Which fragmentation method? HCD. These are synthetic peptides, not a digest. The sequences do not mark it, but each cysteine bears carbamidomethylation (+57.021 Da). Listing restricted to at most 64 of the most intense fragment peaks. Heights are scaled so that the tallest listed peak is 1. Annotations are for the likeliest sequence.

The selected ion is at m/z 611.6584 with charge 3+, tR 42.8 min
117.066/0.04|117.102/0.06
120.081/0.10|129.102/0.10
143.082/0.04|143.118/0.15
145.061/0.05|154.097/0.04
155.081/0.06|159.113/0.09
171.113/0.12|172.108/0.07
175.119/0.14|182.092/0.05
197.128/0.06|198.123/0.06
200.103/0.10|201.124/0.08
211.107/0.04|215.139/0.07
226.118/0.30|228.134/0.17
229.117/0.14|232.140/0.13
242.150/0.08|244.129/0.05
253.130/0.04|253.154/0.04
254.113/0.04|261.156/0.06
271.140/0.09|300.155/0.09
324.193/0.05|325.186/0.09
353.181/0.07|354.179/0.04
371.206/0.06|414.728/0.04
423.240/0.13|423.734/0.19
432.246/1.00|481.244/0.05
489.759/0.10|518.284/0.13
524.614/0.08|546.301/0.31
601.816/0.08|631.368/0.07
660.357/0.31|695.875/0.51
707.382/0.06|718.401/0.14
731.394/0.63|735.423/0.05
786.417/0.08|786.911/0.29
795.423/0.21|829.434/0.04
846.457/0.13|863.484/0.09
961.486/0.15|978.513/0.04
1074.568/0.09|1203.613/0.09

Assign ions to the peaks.
y1 +R 175.12 | y2 +G 232.14 | y6 735.42 | y7 +Q 863.48 | y7++ 432.25 | y8 +D 978.51 | y8++ 489.76 | y9++ +L 546.30 | y11++ +VE 660.36 | y12++ +A 695.88 | y13++ +A 731.39 | y14++ +Q 795.42 | b2 +GS 145.06 | b3 +V 244.13 | y4-NH3 518.28 | y5-NH3 631.37 | y6-NH3 718.40 | y7-NH3 846.46 | y7-H2O++ 423.24 | y7-NH3++ 423.73 | y8-NH3 961.49 | y8-NH3++ 481.24 | y9-NH3 1074.57 | y10-NH3 1203.61 | y10-H2O++ 601.82 | y14-H2O++ 786.42 | y14-NH3++ 786.91 | b3-H2O 226.12 | b4-H2O 354.18 | a2 117.07 | int AA 143.08 | int AV-CO 143.12 | int AV 171.11 | int QA-CO 172.11 | int QA 200.10 | int SL 201.12 | int VE-H2O 211.11 | int VQ 228.13 | int VE 229.12 | int AAV 242.15 | int QAA 271.14 | int AVE 300.16 | imm. F 120.08

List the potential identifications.
GSVQAAVELDQSLFRGR
Confidence: 99%

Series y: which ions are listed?
y1, y2, y6, y7, y8, y9, y11, y12, y13 and y14.

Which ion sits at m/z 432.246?
Ion y7++ is the peak at m/z 432.246: the last 7 residues (QSLFRGR), charge 2+.

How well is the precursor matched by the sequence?
m/z (calc) = 611.6586; error = -0.4 ppm.

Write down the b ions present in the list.
b2 and b3.